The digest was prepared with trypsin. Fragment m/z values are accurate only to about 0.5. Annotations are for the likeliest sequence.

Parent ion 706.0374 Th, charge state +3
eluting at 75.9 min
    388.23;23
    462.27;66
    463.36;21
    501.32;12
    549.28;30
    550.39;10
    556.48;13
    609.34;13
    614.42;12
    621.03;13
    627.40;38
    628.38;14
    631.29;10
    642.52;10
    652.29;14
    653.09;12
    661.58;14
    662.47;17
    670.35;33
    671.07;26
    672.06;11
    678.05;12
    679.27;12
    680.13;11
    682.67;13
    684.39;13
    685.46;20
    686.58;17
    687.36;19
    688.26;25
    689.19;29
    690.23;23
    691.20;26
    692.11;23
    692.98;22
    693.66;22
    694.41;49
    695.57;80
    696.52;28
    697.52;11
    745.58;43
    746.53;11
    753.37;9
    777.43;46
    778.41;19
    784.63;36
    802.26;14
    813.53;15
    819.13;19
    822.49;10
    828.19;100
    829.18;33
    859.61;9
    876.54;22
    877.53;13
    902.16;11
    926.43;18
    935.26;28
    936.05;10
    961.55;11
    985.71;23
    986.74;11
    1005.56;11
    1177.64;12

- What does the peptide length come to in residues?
  Residue count: 20.

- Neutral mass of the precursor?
  From (m/z − 1.00728) × 3 we get 2115.090 Da.

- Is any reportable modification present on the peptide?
  Nope.

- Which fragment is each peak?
  462.27 y4, 549.28 y5 +S, 662.47 y6 +I, 777.43 y7 +D, 876.54 y8 +V, 1005.56 y9 +E, 652.29 y12²⁺ +INA, 745.58 y14²⁺ +SV, 802.26 y15²⁺ +I, 902.16 y17²⁺ +EA, 627.40 b6, 813.53 b8 +SV, 556.48 b11²⁺ +INA, 621.03 b12²⁺ +E, 670.35 b13²⁺ +V, 784.63 b15²⁺ +DI, 828.19 b16²⁺ +S, 935.26 b18²⁺ +DV, 609.34 b6-H2O, 819.13 b16-H2O²⁺, 463.36 y4 iso1, 550.39 y5 iso1, 628.38 b6 iso1, 778.41 y7 iso1, 877.53 y8 iso1

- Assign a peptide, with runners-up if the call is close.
  EALEAISVINAEVDISDVTK
Est. probability: 0.99

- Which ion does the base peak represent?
  The identity of the m/z 828.19 peak is b16²⁺: the first 16 residues (EALEAISVINAEVDIS), charge 2+.